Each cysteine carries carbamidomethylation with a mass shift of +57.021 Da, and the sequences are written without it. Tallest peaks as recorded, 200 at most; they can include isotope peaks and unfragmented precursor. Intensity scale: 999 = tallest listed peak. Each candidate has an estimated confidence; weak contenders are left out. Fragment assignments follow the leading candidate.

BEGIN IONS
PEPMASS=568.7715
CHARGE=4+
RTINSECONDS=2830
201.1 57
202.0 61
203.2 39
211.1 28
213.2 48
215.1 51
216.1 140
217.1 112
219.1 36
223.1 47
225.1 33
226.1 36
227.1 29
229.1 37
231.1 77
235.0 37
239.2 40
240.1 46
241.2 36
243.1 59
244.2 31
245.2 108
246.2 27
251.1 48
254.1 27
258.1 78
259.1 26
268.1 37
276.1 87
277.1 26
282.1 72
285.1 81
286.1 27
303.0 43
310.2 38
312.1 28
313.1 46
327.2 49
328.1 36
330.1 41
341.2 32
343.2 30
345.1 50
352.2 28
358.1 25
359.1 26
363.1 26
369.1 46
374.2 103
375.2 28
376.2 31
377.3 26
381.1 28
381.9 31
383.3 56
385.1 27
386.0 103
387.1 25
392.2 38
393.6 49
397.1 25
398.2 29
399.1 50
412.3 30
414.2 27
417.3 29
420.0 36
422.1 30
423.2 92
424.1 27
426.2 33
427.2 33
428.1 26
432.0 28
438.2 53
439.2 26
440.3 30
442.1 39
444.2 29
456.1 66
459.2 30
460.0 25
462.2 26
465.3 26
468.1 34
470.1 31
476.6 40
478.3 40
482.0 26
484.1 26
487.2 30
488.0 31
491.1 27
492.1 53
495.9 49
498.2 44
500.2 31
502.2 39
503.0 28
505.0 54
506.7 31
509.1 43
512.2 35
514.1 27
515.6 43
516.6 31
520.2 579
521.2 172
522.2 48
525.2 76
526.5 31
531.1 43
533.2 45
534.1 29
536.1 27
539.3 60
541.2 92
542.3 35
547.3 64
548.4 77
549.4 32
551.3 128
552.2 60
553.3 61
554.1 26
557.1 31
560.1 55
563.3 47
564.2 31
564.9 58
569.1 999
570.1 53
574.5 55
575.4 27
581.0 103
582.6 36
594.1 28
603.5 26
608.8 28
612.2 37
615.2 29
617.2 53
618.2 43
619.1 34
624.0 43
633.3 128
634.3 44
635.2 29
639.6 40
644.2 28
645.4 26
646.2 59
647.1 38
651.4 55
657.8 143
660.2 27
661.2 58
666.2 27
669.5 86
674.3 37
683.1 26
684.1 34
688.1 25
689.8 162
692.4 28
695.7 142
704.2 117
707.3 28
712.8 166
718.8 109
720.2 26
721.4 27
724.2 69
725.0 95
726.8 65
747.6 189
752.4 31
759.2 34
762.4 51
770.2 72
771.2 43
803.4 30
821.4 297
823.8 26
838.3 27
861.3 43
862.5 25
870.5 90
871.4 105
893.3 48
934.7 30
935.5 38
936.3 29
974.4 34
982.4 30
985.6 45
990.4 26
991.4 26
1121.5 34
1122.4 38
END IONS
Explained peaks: y2 +EK = 276.1; y3 +F = 423.2; y4 +P = 520.2; y5 +I = 633.3; y6 +H = 770.2; y12 2+ = 747.6; y14 2+ +VF = 870.5; b3 +TSN = 303.0; b5 +TE = 533.2; b3-H2O = 285.1; b4-H2O or y6 2+ = 386.0; y3 13C = 424.1; y4 13C = 521.2; y5 13C = 634.3; y6 13C = 771.2
ID: TSNTEVFSKDDMFHIPFEK [99%]
Modified residues: none
Chemical formula: C102H150N24O33S
Error: +2.2 ppm
Backbone bonds with an ion: 8 of 18
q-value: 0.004
From protein: Putative toxin YopC (yopC, O31935)
Position in protein: 192-210
Observed mass: 2271.057 Da
Residues the ladder does not order: T1-N3, T4-E5, V6-F7, S8-F13, E18-K19

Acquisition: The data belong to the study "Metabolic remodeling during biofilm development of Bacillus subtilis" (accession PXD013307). The biological source of the sample is Bacillus subtilis subsp. subtilis NCIB 3610 = ATCC 6051 = DSM 10. The sample: strain: NCIB 3610; material: pellicle biofilm cells; time: 28 h. Protease: trypsin. Tandem mass spectra were obtained by HCD. The fragment scans are low resolution (about ±0.5 m/z).